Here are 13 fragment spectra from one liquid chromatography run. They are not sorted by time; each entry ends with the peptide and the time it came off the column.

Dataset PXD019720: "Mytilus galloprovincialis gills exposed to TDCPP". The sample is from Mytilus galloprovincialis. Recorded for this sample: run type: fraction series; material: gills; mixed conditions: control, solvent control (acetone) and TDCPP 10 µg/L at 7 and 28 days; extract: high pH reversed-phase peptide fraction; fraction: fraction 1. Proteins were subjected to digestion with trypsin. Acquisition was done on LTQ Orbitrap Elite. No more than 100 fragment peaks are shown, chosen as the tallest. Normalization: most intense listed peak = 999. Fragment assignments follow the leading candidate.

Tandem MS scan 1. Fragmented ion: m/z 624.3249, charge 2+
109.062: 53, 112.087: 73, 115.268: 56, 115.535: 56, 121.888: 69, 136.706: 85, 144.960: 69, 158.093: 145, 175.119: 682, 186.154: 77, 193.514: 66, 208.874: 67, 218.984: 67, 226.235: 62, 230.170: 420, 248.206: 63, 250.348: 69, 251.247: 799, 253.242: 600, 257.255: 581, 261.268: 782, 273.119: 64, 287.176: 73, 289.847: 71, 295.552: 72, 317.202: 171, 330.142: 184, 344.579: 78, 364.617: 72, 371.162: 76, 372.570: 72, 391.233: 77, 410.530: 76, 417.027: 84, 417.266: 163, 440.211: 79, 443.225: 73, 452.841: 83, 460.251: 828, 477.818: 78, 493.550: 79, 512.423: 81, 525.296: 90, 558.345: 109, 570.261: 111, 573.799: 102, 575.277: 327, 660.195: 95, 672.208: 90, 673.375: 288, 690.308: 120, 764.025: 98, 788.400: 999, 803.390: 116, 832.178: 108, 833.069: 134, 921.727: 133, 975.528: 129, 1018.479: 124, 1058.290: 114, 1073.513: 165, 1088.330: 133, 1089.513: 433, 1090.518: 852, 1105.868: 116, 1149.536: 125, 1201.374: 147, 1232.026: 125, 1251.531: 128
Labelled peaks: 175.119 = y1; 460.251 = y4; 575.277 = y5; 690.308 = y6; 803.390 = y7; 317.202 = b1; 558.345 = b3; 673.375 = b4; 788.400 = b5; 158.093 = y1-NH3; 273.119 = y2-NH3; 330.142 = y3-NH3; 443.225 = y4-NH3; 417.266 = a2; 112.087 = immonium R-NH3; 230.170 = tag ion
Leading candidate: [TMT6plex]-SQLDDIGDR, confident
tR = 77.3 min

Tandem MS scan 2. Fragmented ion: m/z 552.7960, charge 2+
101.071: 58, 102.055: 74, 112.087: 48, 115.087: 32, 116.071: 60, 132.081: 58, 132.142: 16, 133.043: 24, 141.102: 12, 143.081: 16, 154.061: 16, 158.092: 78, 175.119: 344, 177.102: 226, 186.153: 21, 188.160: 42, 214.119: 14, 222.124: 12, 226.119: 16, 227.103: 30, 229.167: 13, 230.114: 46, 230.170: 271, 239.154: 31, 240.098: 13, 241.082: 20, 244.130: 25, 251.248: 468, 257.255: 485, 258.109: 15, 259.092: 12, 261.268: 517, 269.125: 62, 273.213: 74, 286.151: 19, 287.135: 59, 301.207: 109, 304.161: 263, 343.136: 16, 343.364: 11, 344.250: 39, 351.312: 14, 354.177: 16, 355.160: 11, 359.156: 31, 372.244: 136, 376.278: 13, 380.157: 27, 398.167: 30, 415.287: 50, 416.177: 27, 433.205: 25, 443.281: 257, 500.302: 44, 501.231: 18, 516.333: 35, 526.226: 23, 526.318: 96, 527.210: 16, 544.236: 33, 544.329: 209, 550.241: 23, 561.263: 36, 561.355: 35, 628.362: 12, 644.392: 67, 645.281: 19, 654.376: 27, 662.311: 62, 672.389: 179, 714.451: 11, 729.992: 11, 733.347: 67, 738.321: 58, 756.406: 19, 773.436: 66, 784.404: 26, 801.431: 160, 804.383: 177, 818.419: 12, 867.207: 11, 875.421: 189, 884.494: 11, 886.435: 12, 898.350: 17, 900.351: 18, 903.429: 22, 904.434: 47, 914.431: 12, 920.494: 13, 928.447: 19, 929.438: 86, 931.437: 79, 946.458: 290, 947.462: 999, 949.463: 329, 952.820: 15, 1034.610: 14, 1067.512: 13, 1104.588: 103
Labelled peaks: 175.119 = y1; 304.161 = y2; 433.205 = y3; 561.263 = y4; 662.311 = y5; 733.347 = y6; 804.383 = y7; 301.207 = b1; 372.244 = b2; 443.281 = b3; 544.329 = b4; 672.389 = b5; 801.431 = b6; 158.092 = y1-NH3; 286.151 = y2-H2O; 287.135 = y2-NH3; 416.177 = y3-NH3; 544.236 = y4-NH3; 645.281 = y5-NH3; 526.318 = b4-H2O; 654.376 = b5-H2O; 784.404 = b6-NH3; 273.213 = a1; 344.250 = a2; 415.287 = a3; 516.333 = a4; 644.392 = a5; 773.436 = a6; 1104.588 = parent; 226.119 = AAT-H2O internal; 244.130 = AAT internal; 359.156 = TQE internal; 101.071 = immonium Q; 102.055 = immonium E; 112.087 = immonium R-NH3; 230.170 = tag ion
Leading candidate: [TMT6plex]-AAATQEER, confident
tR = 21.3 min

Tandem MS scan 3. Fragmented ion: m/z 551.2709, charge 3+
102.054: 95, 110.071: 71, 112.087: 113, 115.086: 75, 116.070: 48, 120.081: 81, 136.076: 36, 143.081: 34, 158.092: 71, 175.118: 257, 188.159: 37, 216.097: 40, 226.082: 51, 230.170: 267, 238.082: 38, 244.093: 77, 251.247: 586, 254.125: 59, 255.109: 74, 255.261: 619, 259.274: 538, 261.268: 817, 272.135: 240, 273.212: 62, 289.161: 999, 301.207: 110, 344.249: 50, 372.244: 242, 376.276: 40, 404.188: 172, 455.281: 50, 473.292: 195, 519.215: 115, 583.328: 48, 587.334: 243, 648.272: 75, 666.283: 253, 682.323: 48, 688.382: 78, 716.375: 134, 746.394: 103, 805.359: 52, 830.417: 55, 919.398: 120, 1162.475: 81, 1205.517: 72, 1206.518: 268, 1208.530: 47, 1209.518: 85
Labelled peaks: 175.118 = y1; 289.161 = y2; 404.188 = y3; 519.215 = y4; 666.283 = y5; 301.207 = b1; 372.244 = b2; 473.292 = b3; 587.334 = b4; 716.375 = b5; 830.417 = b6; 682.323 = b10^2; 158.092 = y1-NH3; 272.135 = y2-NH3; 648.272 = y5-H2O; 805.359 = y6-NH3; 919.398 = y7-NH3; 1162.475 = y9-NH3; 455.281 = b3-H2O; 273.212 = a1; 344.249 = a2; 688.382 = a5; 216.097 = TN internal; 226.082 = NE-H2O internal; 244.093 = NE internal; 102.054 = immonium E; 112.087 = immonium R-NH3; 120.081 = immonium F; 230.170 = tag ion
Leading candidate: [TMT6plex]-AATNENRFDDNR, confident
tR = 35.7 min

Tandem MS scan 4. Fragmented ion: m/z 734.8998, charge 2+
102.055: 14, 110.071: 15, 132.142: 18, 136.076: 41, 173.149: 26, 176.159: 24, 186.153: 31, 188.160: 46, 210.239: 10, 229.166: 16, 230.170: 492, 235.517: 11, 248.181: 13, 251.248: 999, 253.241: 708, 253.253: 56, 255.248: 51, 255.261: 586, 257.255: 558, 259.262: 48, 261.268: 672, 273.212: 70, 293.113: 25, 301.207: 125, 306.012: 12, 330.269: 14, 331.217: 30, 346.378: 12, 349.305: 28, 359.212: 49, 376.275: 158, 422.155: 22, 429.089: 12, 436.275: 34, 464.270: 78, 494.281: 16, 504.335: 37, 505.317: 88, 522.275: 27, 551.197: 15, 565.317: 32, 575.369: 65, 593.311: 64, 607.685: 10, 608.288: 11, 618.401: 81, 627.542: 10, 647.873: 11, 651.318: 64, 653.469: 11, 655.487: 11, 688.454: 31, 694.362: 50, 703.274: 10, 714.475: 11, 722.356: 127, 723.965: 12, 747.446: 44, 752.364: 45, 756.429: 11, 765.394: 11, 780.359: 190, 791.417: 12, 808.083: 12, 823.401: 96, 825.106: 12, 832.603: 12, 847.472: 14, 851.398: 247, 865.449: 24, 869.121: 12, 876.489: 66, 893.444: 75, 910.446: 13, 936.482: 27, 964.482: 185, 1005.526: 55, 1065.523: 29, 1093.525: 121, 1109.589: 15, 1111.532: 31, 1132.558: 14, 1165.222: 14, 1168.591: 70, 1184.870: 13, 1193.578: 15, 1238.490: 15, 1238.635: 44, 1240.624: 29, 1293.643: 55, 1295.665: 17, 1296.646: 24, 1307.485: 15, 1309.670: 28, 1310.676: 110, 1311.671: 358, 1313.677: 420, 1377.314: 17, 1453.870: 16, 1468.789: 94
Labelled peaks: 376.275 = y1; 505.317 = y2; 618.401 = y3; 747.446 = y4; 876.489 = y5; 1005.526 = y6; 1168.591 = y7; 301.207 = b1; 464.270 = b2; 593.311 = b3; 722.356 = b4; 851.398 = b5; 964.482 = b6; 1093.525 = b7; 273.212 = a1; 436.275 = a2; 565.317 = a3; 694.362 = a4; 823.401 = a5; 936.482 = a6; 1065.523 = a7; 1468.789 = parent; 102.055 = immonium E; 136.076 = immonium Y; 230.170 = tag ion
Leading candidate: [TMT6plex]-AYEEEIEK[TMT6plex], confident
Looks chimeric with: [TMT6plex]-EYEEIAQK[TMT6plex] (2+, m/z 734.41): 504.335 = y2; 522.275 = b2; 575.369 = y3; 651.318 = b3; 688.454 = y4; 780.359 = b4; 893.444 = b5
tR = 93.7 min

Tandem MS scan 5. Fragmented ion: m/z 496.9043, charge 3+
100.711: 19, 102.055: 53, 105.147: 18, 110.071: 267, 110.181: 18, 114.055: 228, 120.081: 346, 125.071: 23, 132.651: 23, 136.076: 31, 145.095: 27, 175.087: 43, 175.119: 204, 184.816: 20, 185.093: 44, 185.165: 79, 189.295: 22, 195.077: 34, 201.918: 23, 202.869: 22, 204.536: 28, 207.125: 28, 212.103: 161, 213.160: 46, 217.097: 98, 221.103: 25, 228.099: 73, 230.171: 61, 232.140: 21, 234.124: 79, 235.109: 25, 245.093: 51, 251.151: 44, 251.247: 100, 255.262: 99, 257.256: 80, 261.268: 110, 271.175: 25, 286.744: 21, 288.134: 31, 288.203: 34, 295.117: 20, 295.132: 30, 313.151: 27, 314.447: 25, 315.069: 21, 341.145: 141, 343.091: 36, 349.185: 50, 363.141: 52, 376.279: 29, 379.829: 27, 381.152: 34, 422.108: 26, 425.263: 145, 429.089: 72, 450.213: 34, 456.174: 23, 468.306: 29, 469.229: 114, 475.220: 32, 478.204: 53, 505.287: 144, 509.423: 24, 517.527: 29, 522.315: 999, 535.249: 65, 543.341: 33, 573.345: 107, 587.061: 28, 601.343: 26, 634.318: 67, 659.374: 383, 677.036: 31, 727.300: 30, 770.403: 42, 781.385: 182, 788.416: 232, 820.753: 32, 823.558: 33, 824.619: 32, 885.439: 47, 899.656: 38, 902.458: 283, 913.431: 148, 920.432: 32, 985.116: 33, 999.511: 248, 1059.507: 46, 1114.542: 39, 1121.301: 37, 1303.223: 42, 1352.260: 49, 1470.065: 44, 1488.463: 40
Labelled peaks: 175.119 = y1; 288.203 = y2; 425.263 = y3; 522.315 = y4; 659.374 = y5; 788.416 = y6; 902.458 = y7; 999.511 = y8; 1114.542 = y9; 114.055 = b1; 228.099 = b2; 271.175 = y2-NH3; 505.287 = y4-NH3; 770.403 = y6-H2O; 885.439 = y7-NH3; 212.103 = PN internal; 251.151 = HI internal; 341.145 = PNE internal; 363.141 = NEH-H2O internal; 381.152 = NEH internal; 456.174 = DPNE internal; 478.204 = PNEH internal; 102.055 = immonium E; 110.071 = immonium H; 120.081 = immonium F
Leading candidate: [Acetyl]-ANFDPNEHPHIR, confident
tR = 68.3 min

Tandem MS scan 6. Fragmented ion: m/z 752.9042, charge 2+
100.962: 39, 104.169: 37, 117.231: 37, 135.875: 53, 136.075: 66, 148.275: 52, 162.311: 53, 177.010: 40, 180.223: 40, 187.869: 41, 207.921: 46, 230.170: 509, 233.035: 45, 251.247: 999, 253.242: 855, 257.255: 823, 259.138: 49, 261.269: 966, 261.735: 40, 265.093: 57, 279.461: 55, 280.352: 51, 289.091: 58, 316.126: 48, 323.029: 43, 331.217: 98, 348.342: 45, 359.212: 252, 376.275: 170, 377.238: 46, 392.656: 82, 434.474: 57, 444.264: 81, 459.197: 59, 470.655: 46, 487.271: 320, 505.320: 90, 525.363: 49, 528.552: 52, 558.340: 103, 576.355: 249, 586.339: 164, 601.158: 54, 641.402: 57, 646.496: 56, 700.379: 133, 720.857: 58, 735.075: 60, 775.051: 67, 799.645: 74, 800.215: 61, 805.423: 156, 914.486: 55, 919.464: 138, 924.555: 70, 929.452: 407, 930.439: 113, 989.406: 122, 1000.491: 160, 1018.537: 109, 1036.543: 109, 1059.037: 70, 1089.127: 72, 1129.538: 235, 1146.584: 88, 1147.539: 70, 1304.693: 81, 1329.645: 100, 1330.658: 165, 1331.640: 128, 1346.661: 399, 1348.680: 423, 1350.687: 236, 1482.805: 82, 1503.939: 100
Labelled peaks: 376.275 = y1; 505.320 = y2; 576.355 = y3; 805.423 = y5; 919.464 = y6; 1018.537 = y7; 1146.584 = y8; 359.212 = b1; 487.271 = b2; 586.339 = b3; 700.379 = b4; 929.452 = b6; 1000.491 = b7; 1129.538 = b8; 331.217 = a1; 558.340 = a3; 230.170 = tag ion
Leading candidate: [TMT6plex]-EQVNNDAEK[TMT6plex], confident
tR = 48.0 min

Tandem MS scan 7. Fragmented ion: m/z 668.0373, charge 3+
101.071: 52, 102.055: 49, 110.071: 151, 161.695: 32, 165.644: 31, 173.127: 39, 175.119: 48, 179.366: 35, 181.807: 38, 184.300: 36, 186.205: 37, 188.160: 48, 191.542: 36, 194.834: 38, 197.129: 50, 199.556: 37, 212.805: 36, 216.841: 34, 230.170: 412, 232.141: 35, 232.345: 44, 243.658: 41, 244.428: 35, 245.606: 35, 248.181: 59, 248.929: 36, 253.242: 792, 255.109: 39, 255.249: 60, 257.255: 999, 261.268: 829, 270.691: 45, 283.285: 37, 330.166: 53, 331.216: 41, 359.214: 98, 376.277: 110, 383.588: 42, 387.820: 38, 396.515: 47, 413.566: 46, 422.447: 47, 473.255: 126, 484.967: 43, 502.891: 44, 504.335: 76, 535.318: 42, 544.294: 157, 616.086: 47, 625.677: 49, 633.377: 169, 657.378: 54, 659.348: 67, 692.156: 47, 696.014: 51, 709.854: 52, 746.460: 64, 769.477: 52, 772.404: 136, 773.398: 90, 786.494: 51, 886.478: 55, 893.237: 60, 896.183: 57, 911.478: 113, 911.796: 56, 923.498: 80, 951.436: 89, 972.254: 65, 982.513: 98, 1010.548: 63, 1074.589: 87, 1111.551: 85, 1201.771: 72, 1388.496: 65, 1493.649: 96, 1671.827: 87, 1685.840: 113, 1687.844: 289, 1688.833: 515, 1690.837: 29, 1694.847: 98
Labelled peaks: 376.277 = y1; 504.335 = y2; 633.377 = y3; 746.460 = y4; 359.214 = b1; 473.255 = b2; 544.294 = b3; 657.378 = b4; 772.404 = b5; 911.478 = b6-NH3; 982.513 = b7-NH3; 1111.551 = b8-NH3; 331.216 = a1; 101.071 = immonium Q; 102.055 = immonium E; 230.170 = tag ion
Leading candidate: [TMT6plex]-ENALDRAEQLEQK[TMT6plex], confident
tR = 102.8 min

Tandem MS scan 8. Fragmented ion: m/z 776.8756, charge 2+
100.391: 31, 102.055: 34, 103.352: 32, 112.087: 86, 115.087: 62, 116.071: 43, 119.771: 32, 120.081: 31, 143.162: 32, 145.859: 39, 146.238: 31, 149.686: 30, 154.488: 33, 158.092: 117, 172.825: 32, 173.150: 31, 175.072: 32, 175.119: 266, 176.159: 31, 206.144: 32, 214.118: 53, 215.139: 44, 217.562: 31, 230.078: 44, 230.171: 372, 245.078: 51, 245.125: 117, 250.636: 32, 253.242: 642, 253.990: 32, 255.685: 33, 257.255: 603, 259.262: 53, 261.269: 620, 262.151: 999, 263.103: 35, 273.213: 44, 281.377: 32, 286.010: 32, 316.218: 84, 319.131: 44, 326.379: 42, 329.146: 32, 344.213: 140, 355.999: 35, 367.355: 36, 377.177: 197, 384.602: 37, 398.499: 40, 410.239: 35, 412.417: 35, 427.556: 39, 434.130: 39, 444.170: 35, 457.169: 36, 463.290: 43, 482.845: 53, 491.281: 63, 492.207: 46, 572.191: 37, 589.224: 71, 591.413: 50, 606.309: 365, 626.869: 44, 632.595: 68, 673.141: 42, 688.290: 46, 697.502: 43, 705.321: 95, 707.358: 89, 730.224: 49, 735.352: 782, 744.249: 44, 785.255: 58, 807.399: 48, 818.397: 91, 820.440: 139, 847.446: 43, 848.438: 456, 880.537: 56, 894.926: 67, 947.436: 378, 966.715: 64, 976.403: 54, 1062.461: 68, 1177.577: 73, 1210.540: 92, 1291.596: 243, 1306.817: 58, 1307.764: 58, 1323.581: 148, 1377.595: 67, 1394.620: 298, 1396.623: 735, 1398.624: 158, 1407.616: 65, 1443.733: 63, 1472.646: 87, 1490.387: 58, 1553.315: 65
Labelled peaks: 175.119 = y1; 262.151 = y2; 377.177 = y3; 492.207 = y4; 705.321 = y6; 818.397 = y7; 947.436 = y8; 1062.461 = y9; 344.213 = b1; 491.281 = b2; 606.309 = b3; 735.352 = b4; 848.438 = b5; 1291.596 = b9; 158.092 = y1-NH3; 245.125 = y2-NH3; 589.224 = y5-NH3; 688.290 = y6-NH3; 316.218 = a1; 463.290 = a2; 707.358 = a4; 820.440 = a5; 214.118 = VN internal; 230.078 = ND internal; 245.078 = DE internal; 263.103 = FD internal; 329.146 = VND internal; 444.170 = VNDD internal; 102.055 = immonium E; 112.087 = immonium R-NH3; 120.081 = immonium F; 230.171 = tag ion
Leading candidate: [TMT6plex]-NFDEIVNDDSR, confident
tR = 111.7 min

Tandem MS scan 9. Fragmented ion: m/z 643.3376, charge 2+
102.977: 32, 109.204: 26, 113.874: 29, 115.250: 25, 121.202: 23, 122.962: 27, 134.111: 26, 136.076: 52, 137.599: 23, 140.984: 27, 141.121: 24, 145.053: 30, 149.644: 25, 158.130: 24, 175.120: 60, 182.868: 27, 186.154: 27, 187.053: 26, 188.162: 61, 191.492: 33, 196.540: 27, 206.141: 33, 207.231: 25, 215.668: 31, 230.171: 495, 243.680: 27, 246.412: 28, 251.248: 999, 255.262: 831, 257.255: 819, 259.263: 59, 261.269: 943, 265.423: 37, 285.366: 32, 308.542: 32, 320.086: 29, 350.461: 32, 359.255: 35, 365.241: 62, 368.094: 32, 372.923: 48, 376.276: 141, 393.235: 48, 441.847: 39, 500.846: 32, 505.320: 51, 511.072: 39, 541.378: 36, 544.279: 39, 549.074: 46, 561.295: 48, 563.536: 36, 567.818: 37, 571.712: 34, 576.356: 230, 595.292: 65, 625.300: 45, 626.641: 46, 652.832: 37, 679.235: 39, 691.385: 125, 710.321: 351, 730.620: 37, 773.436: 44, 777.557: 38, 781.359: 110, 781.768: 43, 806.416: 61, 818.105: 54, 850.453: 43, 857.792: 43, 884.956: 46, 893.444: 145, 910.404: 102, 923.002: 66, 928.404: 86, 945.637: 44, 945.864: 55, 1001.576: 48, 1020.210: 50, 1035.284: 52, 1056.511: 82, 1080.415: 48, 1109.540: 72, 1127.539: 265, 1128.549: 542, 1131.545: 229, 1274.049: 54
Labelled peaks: 376.276 = y1; 505.320 = y2; 576.356 = y3; 691.385 = y4; 806.416 = y5; 893.444 = y6; 393.235 = b1; 595.292 = b3; 710.321 = b4; 781.359 = b5; 910.404 = b6; 365.241 = a1; 136.076 = immonium Y; 230.171 = tag ion
Leading candidate: [TMT6plex]-YSDDAEK[TMT6plex], confident
tR = 58.0 min

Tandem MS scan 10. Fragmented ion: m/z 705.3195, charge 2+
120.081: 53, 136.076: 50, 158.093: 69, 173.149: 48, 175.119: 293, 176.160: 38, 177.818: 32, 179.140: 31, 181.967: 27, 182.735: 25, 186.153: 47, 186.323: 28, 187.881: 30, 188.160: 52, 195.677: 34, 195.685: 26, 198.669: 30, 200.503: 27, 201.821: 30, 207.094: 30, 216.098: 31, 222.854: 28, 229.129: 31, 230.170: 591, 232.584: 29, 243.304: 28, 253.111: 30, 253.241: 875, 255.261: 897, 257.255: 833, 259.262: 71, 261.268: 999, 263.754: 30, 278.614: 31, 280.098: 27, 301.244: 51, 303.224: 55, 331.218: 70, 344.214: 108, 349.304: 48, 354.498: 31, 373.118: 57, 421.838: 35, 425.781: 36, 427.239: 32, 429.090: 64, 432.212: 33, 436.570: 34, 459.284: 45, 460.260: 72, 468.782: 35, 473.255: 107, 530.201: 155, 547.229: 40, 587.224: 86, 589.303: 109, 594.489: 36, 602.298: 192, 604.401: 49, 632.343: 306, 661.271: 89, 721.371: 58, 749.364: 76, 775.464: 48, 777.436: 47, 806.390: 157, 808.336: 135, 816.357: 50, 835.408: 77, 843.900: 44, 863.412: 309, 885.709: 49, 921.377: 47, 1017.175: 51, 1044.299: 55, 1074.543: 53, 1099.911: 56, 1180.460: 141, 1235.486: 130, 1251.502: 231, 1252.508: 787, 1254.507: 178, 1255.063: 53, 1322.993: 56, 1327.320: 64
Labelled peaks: 175.119 = y1; 547.229 = y4; 661.271 = y6; 808.336 = y7; 344.214 = b1; 473.255 = b2; 602.298 = b3; 749.364 = b4; 806.390 = b5; 863.412 = b6; 158.093 = y1-NH3; 530.201 = y4-NH3; 587.224 = y5-NH3; 721.371 = a4; 120.081 = immonium F; 230.170 = tag ion
Leading candidate: [TMT6plex]-NEEFGGPC[Carbamidomethyl]DR, confident
tR = 64.0 min

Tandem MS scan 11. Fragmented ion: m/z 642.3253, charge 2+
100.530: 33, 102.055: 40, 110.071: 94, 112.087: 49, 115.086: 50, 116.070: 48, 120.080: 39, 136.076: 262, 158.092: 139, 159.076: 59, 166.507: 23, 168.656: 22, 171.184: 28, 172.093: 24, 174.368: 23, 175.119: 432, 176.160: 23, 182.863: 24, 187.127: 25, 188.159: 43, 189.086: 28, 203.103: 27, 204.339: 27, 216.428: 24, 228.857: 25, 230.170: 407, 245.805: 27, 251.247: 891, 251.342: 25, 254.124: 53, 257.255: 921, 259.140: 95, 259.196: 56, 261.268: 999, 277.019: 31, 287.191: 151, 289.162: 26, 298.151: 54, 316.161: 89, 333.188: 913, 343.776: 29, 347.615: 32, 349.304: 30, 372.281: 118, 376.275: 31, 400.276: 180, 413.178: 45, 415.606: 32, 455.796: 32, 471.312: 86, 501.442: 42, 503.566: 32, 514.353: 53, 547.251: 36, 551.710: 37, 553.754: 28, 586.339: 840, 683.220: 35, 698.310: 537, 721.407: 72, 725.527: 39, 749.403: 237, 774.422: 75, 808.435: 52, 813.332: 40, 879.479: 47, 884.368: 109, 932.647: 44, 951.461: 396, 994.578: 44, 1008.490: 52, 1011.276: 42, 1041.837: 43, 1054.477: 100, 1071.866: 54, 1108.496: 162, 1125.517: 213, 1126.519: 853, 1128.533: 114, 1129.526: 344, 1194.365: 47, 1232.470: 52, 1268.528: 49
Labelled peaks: 175.119 = y1; 333.188 = y3; 698.310 = y6; 813.332 = y7; 884.368 = y8; 287.191 = b1; 400.276 = b2; 471.312 = b3; 586.339 = b4; 749.403 = b5; 951.461 = b7; 1008.490 = b8; 158.092 = y1-NH3; 259.140 = y2-NH3; 316.161 = y3-NH3; 259.196 = a1; 372.281 = a2; 721.407 = a5; 112.087 = immonium R-NH3; 136.076 = immonium Y; 230.170 = tag ion
Leading candidate: [TMT6plex]-GIADYSDGTR, confident
tR = 71.4 min

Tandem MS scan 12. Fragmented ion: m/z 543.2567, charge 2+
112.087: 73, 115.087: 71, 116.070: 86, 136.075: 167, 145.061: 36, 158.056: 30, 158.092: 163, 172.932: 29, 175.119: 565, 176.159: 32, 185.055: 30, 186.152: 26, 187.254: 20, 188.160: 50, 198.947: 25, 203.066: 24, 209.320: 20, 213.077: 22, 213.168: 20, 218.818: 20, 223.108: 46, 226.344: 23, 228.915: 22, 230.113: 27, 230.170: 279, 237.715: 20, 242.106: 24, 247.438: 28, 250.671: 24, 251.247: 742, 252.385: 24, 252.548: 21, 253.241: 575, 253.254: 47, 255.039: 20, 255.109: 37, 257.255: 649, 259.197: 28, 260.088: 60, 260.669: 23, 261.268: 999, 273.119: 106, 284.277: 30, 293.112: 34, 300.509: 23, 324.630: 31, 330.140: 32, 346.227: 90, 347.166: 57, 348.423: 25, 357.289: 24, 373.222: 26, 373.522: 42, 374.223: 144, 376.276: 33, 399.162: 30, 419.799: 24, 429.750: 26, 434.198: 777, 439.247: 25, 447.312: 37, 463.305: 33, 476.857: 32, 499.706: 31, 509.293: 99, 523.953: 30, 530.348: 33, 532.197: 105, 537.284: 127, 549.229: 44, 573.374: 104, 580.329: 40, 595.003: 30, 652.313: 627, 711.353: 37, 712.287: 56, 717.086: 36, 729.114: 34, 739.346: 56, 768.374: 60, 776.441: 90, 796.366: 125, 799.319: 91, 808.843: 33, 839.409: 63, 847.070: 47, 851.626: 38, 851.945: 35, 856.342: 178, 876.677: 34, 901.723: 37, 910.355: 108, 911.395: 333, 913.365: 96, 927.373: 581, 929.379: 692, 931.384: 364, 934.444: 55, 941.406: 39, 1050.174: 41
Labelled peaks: 175.119 = y1; 347.166 = y3; 434.198 = y4; 549.229 = y5; 712.287 = y6; 799.319 = y7; 374.223 = b2; 537.284 = b3; 652.313 = b4; 739.346 = b5; 796.366 = b6; 911.395 = b7; 158.092 = y1-NH3; 273.119 = y2-NH3; 330.140 = y3-NH3; 532.197 = y5-NH3; 259.197 = a1; 346.227 = a2; 509.293 = a3; 711.353 = a5; 768.374 = a6; 260.088 = DSG internal; 112.087 = immonium R-NH3; 136.075 = immonium Y; 230.170 = tag ion
Leading candidate: [TMT6plex]-GSYDSGDR, confident
tR = 26.9 min

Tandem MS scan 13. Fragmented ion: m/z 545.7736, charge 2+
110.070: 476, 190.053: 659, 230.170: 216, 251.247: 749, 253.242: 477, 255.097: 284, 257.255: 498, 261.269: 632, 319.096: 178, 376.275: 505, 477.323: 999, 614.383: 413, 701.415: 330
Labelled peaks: 376.275 = y1; 477.323 = y2; 614.383 = y3; 701.415 = y4; 190.053 = b1; 319.096 = b2; 255.097 = b2-CH4SO; 110.070 = immonium H; 230.170 = tag ion
Leading candidate: [Acetyl]-M[Oxidation]EASHTK[TMT6plex], confident
tR = 22.2 min